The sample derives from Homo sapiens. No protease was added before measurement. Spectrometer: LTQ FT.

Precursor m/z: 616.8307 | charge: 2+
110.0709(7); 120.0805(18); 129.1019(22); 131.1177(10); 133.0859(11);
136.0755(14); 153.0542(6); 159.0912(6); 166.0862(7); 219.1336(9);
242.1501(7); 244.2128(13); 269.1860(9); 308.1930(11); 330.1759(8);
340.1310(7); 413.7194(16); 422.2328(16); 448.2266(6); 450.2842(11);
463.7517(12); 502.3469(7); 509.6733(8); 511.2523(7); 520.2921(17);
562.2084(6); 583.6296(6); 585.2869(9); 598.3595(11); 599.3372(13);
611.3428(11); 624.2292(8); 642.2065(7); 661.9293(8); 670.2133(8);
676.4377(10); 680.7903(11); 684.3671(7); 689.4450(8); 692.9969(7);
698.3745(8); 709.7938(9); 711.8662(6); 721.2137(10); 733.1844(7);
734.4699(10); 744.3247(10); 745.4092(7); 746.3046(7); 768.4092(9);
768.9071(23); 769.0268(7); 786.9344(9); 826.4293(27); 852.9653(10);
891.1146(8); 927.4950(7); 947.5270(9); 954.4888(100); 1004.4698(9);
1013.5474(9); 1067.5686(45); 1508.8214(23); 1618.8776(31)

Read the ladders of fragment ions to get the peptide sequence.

Neutral mass 1231.647 Da (precursor m/z 616.8307, 2+).

From a start of one proton (1.007), the b ions read from the N-terminal end:
b? 448.2266: +447.2193 = an unread stretch
b? 585.2869: +137.0603 = H
b? 698.3745: +113.0876 = L/I
b? 826.4293: +128.0548 = Q
b? 954.4888: +128.0595 = Q
b? 1067.5686: +113.0798 = L/I
How far from the last b ion to MH+ minus water? 147.07 = F

Reading, N- to C-terminus: [447.2193]HLQQLF (unresolved stretches are given as masses). I and L are not distinguished.

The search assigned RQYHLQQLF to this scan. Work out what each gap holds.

Gap 447.2193 -> RQY (447.223)
Its calculated mass is 1231.646 Da, and the precursor gives 1231.647.

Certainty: high
Interpreted peaks:
y1 166.0862
b3 448.2266
b4 585.2869
b5 698.3745
b6 826.4293
b6(2+) 413.7194
b7 954.4888
b8 1067.5686
y6-17 768.4092
immonium H 110.0709
immonium F 120.0805
immonium Y 136.0755